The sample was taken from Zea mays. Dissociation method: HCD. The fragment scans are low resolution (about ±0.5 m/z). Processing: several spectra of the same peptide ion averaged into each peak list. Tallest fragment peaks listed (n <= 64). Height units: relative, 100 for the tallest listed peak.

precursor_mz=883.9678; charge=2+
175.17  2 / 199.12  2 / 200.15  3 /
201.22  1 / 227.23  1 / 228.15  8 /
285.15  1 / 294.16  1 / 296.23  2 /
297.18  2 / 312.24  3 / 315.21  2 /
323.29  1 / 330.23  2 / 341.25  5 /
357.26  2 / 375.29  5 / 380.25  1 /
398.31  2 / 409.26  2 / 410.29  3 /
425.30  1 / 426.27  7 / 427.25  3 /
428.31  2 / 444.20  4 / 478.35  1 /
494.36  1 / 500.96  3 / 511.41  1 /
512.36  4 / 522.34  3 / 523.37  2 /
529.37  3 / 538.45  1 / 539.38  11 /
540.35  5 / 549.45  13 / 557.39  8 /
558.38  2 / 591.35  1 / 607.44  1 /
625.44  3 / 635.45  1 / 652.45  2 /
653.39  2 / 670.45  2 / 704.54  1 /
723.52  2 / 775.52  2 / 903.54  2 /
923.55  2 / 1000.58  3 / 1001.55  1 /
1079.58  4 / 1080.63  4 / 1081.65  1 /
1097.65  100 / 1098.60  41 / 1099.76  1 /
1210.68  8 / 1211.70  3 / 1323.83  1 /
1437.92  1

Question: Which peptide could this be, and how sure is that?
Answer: ESINLIPPQALTDAER (0.99)

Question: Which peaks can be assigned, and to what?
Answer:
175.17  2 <y1> / 199.12  2 <?> / 200.15  3 <b2-NH3> /
201.22  1 <?> / 227.23  1 <?> / 228.15  8 <?> /
285.15  1 <?> / 294.16  1 <?> / 296.23  2 <?> /
297.18  2 <?> / 312.24  3 <b3-H2O> / 315.21  2 <?> /
323.29  1 <?> / 330.23  2 <?> / 341.25  5 <?> /
357.26  2 <?> / 375.29  5 <y3> / 380.25  1 <?> /
398.31  2 <?> / 409.26  2 <?> / 410.29  3 <?> /
425.30  1 <?> / 426.27  7 <b4-H2O> / 427.25  3 <?> /
428.31  2 <?> / 444.20  4 <b4> / 478.35  1 <?> /
494.36  1 <?> / 500.96  3 <y9^2> / 511.41  1 <?> /
512.36  4 <?> / 522.34  3 <?> / 523.37  2 <?> /
529.37  3 <a5> / 538.45  1 <?> / 539.38  11 <b5-H2O> /
540.35  5 <?> / 549.45  13 <y10^2> / 557.39  8 <b5> /
558.38  2 <b5 13C> / 591.35  1 <y5> / 607.44  1 <?> /
625.44  3 <?> / 635.45  1 <?> / 652.45  2 <?> /
653.39  2 <?> / 670.45  2 <b6> / 704.54  1 <?> /
723.52  2 <?> / 775.52  2 <?> / 903.54  2 <?> /
923.55  2 <?> / 1000.58  3 <y9> / 1001.55  1 <y9 13C> /
1079.58  4 <y10-H2O> / 1080.63  4 <y10-NH3> / 1081.65  1 <y10-NH3 13C> /
1097.65  100 <y10> / 1098.60  41 <y10 13C> / 1099.76  1 <?> /
1210.68  8 <y11> / 1211.70  3 <y11 13C> / 1323.83  1 <?> /
1437.92  1 <?>

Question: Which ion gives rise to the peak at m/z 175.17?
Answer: What appears at m/z 175.17 is y1, namely the last residue (R), charge 1+.

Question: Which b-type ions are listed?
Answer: b4, b5 and b6.